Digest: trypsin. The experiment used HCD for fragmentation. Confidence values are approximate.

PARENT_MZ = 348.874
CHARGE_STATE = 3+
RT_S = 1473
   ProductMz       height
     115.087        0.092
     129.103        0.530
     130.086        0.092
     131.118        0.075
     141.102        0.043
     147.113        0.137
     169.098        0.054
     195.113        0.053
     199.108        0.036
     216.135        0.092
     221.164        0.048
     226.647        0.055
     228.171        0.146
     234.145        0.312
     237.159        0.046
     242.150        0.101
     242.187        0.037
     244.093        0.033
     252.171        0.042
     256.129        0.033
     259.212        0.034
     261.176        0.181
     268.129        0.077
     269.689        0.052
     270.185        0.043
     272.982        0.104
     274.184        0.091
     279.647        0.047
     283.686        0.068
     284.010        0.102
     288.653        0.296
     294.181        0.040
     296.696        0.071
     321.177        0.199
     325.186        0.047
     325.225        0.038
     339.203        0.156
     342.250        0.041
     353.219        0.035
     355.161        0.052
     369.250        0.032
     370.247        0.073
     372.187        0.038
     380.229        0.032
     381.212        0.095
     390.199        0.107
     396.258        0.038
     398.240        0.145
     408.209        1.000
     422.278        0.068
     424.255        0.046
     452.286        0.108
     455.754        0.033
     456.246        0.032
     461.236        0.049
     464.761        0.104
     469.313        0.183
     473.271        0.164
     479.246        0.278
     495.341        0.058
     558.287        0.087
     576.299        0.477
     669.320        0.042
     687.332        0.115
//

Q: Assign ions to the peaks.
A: 147.113 -> y(1) +K | 234.145 -> y(2) +S | 321.177 -> y(3) +S | 408.209 -> y(4) +S | 479.246 -> y(5) +A | 576.299 -> y(6) +P | 288.653 -> y(6)^2+ | 473.271 -> y(9)^2+ +KLQ | 228.171 -> b(2) +VK | 469.313 -> b(4) +LQ | 283.686 -> b(5)^2+ +P | 129.103 -> y(1)-H2O | 130.086 -> y(1)-NH3 | 216.135 -> y(2)-H2O | 390.199 -> y(4)-H2O | 461.236 -> y(5)-H2O | 558.287 -> y(6)-H2O | 279.647 -> y(6)-H2O^2+ | 687.332 -> y(7)-NH3 | 464.761 -> y(9)-NH3^2+ | 452.286 -> b(4)-NH3 | 226.647 -> b(4)-NH3^2+ | 141.102 -> int(PA-CO) | 169.098 -> int(PA) | 242.150 -> int(LQ) | 242.187 -> int(KL) | 256.129 -> int(PAS) | 339.203 -> int(LQP) | 370.247 -> int(KLQ)

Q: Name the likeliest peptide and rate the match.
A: VKLQPASSSK, near certain, 99%

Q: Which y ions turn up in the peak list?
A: y1, y2, y3, y4, y5, y6 and y9.

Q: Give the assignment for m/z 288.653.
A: m/z 288.653 corresponds to y(6)^2+, i.e. the last 6 residues (PASSSK), charge 2+.

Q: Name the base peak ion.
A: m/z 408.209 is identified as y(4), representing the last 4 residues (SSSK), charge 1+.

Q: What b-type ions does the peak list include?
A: b2, b4 and b5.